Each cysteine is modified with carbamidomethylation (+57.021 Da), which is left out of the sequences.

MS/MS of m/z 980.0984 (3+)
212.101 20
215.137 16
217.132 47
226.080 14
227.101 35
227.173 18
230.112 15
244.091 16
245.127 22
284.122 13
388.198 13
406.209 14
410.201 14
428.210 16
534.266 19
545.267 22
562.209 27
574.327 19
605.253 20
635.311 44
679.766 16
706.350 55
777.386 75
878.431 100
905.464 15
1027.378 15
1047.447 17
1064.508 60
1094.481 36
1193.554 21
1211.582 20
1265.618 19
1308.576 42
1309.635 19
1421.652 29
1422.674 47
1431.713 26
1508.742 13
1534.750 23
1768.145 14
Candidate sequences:
* ASPEGYDCFFENVGGPFWTAATQQMK, fairly confident
Modified residues: only the fixed ones
Formula: C132H184N32O41S2
Calculated mass: 2937.2738 Da
Share of listed intensity explained: 63%
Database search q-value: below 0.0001
Source protein: Prostaglandin reductase 1 (PTGR1, A0A671UGX6)
Order not fixed by the main ion series: A1-Y6, D7-F9, F10-V13, G14-P16, Q24-K26
Interpreted peaks: 212.101 -> internal GGP, 217.132 -> internal PF-CO, 226.080 -> internal EN-H2O, 227.101 -> internal PE, 230.112 -> internal TQ, 244.091 -> internal EN, 245.127 -> internal PF, 284.122 -> internal PEG, 388.198 -> y3-H2O, 406.209 -> y3, 534.266 -> y4, 562.209 -> internal PEGYD, 605.253 -> b6, 635.311 -> y5, 706.350 -> y6, 777.386 -> y7, 878.431 -> y8, 1027.378 -> b9, 1064.508 -> y9, 1211.582 -> y10, 1422.674 -> y13

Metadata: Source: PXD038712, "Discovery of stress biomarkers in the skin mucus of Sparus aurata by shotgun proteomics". The sample was obtained from Sparus aurata. Experimental condition: material: skin mucus; treatment: repeated net-handling. Digest: trypsin. Instrument for these spectra: Q Exactive.